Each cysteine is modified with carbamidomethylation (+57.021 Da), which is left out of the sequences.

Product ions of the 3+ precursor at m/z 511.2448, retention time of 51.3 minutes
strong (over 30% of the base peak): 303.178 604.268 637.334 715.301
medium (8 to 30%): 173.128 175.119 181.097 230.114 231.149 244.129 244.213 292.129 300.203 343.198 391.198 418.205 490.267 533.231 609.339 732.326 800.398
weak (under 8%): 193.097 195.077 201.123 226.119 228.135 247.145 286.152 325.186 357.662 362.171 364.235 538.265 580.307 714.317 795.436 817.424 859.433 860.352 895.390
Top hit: KDVFFYQADDQR
Reliability: 99%
Modified residues: none; Monoisotopic mass: 1530.7103 Da; Precursor mass error: +1.5 ppm; Bonds covered: 10 of 11; Observed mass: 1530.713 Da; Order not fixed by the main ion series: K1-D2
Identified fragments: 175.119: y1, 226.119: b2-H2O, 244.129: b2, 247.145: int VF, 286.152: y2-NH3, 292.129: int YQ, 303.178: y2, 325.186: b3-H2O, 343.198: b3, 357.662: y6-H2O²⁺, 362.171: int DVF, 418.205: y3, 490.267: b4, 533.231: y4, 604.268: y5, 609.339: a5, 637.334: b5, 714.317: y6-H2O, 715.301: y6-NH3, 732.326: y6, 800.398: b6, 895.390: y7

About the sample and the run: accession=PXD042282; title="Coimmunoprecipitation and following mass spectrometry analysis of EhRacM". Origin (species): Entamoeba histolytica HM-1:IMSS. Sample details: strain: HM-1:IMSS; material: trophozoites; genotype: HA-EhRacM overexpression; treatment: DSP crosslinking; medium: BIS medium; extract: anti-HA co-immunoprecipitation eluate. The proteins underwent trypsin digestion. Spectrometer: Orbitrap Fusion Lumos.